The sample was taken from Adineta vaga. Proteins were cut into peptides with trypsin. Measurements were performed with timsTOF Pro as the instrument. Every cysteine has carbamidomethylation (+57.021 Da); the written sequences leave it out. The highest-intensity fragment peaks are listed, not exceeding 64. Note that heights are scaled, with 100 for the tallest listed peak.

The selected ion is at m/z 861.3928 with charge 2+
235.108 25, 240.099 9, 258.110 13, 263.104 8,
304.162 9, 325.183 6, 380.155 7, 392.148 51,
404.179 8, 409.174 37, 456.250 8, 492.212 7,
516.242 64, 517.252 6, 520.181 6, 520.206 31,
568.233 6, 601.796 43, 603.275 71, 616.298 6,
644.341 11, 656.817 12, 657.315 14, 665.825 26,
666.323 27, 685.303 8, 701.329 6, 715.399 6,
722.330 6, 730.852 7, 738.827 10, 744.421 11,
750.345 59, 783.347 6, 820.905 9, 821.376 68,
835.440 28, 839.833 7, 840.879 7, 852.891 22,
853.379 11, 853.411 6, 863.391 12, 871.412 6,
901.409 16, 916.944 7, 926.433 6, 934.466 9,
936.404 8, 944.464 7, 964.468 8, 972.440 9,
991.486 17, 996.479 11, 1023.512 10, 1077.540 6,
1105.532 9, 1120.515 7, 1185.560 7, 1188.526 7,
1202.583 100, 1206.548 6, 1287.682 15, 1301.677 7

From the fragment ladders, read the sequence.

Neutral mass 1720.771 Da (precursor m/z 861.3928, 2+).

y ions, from the C-terminus, starting at water plus a proton (19.018):
y2 304.162: +285.144 = a gap that may be E + R, or V + W (this step gives no order)
y4 516.242: +212.080 = a gap that may be D + P (this step gives no order)
y5 603.275: +87.033 = S
y6 750.345: +147.070 = F
y7 821.376: +71.031 = A
y8 934.466: +113.090 = L/I
y9 991.486: +57.020 = G
y10 1105.532: +114.046 = N
y11 1202.583: +97.051 = P
From the last y ion to the intact peptide (MH+): 519.20 = a gap of unknown composition

b ions read from the N-terminal end; the starting point is a proton (1.007):
b2 263.104: +262.097 = a gap that may be D + F, or M + M (this step gives no order)
b3 392.148: +129.044 = E
b4 520.206: +128.058 = Q
b? 901.409: +381.203 = a gap of unknown composition
b? 972.440: +71.031 = A
b? 1206.548: +234.108 = a gap that may be A + Y, or F + S, or H + P (this step gives no order)

Reading, N- to C-terminus: <gap 262.097>EQPNGLAFS<gap 212.080><gap 285.144> (unresolved stretches are given as masses). Mass does not tell L from I, so L stands for either.

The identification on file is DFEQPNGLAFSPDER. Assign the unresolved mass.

262.097 Da is DF, whose residues add up to 262.095.
212.080 Da is PD, whose residues add up to 212.080.
285.144 Da is ER, whose residues add up to 285.144.
Peptide mass: 1720.769 Da (calculated).

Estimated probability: 99%
Annotated peaks: y11 (1202.583), y5 (603.275), y7 (821.376), y4 (516.242), y6 (750.345), b3 (392.148), y11(2+) (601.796), b4 (520.206), y12(2+)+i (666.323), y12(2+) (665.825), a2 (235.108), p-17(2+) (852.891), y9 (991.486), b8 (901.409), y12-17(2+) (657.315), int EQ (258.110), y12-18(2+) (656.817), y10 (1105.532), int EQ-18 (240.099), y8 (934.466), b9 (972.440), y2 (304.162), b2 (263.104), a4 (492.212), y11-17 (1185.560), b11-18 (1188.526), b11 (1206.548)